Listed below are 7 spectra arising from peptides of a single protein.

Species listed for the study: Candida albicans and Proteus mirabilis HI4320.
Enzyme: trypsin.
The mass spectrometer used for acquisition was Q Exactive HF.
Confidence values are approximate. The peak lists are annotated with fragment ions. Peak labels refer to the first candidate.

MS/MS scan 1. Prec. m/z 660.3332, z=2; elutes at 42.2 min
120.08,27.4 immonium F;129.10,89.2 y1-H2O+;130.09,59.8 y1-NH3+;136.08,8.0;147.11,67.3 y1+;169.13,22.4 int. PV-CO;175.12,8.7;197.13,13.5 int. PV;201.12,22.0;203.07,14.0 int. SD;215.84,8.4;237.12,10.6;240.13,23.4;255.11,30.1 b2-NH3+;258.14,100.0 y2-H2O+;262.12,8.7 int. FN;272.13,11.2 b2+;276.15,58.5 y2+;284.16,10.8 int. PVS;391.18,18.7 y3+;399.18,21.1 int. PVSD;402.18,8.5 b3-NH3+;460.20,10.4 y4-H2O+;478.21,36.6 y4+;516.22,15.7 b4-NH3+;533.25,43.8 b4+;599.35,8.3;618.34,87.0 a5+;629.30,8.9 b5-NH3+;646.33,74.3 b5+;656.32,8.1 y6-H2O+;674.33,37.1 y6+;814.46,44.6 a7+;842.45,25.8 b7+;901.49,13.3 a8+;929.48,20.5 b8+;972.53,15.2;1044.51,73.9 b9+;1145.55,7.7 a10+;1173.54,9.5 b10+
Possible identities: {"DRFNIPVSDEK": "99%"}

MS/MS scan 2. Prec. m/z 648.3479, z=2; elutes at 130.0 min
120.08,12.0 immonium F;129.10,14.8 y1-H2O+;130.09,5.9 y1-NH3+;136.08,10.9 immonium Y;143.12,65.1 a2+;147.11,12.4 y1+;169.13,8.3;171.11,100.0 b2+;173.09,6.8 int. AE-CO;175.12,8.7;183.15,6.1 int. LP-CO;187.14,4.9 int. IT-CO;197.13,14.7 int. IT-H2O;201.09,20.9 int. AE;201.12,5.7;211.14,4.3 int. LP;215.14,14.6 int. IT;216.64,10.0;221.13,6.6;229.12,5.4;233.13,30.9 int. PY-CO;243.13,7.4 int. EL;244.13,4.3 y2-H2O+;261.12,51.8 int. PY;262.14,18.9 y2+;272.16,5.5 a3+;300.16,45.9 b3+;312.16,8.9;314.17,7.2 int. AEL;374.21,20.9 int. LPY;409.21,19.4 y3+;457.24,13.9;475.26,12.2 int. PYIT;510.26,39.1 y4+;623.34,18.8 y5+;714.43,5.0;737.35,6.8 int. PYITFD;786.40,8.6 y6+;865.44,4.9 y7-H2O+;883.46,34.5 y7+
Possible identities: {"VAELPYITFDK": "99%"}

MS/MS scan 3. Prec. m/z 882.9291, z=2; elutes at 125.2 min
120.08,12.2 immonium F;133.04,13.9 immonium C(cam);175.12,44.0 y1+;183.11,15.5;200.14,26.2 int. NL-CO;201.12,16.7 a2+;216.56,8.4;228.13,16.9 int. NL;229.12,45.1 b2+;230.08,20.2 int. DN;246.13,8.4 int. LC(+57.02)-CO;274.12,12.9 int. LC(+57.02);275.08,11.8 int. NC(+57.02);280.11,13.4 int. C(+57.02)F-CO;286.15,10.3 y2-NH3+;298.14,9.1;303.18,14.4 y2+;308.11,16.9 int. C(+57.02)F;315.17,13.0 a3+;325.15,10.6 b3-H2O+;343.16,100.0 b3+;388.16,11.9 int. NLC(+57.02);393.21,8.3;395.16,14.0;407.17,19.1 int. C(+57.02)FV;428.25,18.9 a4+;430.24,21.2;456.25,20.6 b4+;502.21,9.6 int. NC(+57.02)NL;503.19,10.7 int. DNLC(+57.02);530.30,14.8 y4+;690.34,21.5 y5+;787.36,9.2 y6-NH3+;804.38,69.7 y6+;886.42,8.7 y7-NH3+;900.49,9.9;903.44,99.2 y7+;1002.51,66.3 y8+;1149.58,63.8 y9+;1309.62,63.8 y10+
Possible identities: {"LDNLC(+57.02)FVVNC(+57.02)NLQR": "99%"}

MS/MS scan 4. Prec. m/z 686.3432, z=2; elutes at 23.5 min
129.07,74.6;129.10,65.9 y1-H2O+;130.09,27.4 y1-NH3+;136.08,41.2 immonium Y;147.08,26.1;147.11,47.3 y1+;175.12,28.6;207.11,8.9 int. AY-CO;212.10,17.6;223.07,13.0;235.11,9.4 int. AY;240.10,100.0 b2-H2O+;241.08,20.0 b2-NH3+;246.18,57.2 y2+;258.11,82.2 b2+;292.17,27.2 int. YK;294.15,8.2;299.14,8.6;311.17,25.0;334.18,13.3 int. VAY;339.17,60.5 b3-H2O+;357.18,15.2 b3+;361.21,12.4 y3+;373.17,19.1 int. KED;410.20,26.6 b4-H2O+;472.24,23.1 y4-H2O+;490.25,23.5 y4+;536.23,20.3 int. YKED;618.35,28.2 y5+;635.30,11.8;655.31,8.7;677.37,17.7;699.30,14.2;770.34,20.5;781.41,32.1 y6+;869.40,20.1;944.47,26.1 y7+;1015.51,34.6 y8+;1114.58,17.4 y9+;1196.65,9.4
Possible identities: {"EQVAYYKEDVK": "99%"}

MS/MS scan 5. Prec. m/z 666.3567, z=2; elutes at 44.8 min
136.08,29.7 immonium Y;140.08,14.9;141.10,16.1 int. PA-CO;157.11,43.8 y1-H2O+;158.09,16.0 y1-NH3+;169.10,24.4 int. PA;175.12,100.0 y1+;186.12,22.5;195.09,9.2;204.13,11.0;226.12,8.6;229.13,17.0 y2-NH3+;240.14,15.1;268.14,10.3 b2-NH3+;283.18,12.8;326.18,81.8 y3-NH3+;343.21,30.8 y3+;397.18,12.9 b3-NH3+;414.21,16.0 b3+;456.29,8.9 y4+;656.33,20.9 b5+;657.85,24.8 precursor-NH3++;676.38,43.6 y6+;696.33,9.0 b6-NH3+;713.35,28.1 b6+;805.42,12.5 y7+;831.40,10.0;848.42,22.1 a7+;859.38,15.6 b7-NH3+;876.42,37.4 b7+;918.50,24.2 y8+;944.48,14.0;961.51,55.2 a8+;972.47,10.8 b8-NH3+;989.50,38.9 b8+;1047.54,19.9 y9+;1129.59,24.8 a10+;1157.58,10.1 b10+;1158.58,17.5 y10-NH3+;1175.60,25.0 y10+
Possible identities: {"RQELEGYLPAR": "99%"}

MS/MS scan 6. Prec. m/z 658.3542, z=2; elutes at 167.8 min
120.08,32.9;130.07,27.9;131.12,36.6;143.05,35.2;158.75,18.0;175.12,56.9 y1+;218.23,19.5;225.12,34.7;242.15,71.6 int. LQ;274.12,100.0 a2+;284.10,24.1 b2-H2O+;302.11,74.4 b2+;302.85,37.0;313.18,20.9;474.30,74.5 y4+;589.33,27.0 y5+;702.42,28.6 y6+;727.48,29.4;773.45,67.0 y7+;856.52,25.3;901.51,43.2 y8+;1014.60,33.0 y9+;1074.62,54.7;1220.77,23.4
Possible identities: {"DWLQAIDSVIR": "99%"}

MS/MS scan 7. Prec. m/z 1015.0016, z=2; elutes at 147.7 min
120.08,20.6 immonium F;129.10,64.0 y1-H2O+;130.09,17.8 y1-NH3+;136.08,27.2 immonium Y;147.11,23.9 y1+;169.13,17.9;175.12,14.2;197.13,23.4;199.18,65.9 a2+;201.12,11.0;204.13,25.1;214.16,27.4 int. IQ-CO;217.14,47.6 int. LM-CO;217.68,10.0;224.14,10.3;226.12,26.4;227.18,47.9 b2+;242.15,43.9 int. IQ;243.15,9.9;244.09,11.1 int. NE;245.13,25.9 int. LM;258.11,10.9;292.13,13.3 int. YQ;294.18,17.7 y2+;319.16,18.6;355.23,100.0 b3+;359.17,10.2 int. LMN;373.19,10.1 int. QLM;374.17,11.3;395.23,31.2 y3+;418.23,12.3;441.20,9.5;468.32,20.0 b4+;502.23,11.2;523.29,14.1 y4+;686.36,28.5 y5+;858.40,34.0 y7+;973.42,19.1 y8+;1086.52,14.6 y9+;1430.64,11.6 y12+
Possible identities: {"LIQLMNETLDGDYQTFK": "99%"}

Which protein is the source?
Pyruvate dehydrogenase E1 component (aceE, B4F0Y8, Proteus mirabilis).

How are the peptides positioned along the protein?
DWLQAIDSVIR (16-26), LDNLCFVVNCNLQR (252-265), LIQLMNETLDGDYQTFK (312-328), DRFNIPVSDEK (424-434), VAELPYITFDK (435-445), RQELEGYLPAR (457-467), EQVAYYKEDVK (553-563).

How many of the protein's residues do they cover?
Coverage = 86/888 residues = 10%.